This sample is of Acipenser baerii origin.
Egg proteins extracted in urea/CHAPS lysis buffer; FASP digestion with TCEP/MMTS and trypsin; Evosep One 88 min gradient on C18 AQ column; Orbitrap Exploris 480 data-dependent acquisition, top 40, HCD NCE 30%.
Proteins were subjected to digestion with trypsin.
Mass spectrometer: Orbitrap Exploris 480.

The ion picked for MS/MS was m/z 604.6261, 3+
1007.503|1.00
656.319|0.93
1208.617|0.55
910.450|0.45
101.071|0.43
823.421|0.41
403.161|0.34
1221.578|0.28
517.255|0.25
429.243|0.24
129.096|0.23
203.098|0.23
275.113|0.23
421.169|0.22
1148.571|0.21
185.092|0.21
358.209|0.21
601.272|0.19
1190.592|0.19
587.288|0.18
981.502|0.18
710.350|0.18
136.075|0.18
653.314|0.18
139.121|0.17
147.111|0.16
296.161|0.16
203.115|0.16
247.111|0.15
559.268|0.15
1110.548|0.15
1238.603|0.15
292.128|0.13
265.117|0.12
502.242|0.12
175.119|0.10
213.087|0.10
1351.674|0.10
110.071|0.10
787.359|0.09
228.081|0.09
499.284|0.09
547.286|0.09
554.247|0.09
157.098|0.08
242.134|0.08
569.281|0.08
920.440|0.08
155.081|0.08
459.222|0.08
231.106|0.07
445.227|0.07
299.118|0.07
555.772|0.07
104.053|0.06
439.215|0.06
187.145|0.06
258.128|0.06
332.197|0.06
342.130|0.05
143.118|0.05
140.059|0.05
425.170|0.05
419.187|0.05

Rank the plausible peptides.
ETETLQESALYKEDR - 99%

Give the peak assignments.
{"imm(Q)": 101.071, "y6": 823.421, "y10-17": 1221.578, "y8": 981.502, "y5": 710.350, "imm(Y)": 136.075, "y9": 1110.548, "y10": 1238.603, "y1": 175.119, "b2-18": 213.087, "y11": 1351.674, "y4": 547.286, "y9^2+": 555.772, "b3-18": 342.130, "y3": 419.187}

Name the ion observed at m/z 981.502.
m/z 981.502 is assigned as y8, that is, the last 8 residues (SALYKEDR), charge 1+.

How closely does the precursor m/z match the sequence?
A theoretical m/z of 604.6268 puts the error at -1.1 ppm.

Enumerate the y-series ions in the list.
y1, y3, y4, y5, y6, y8, y9, y10 and y11.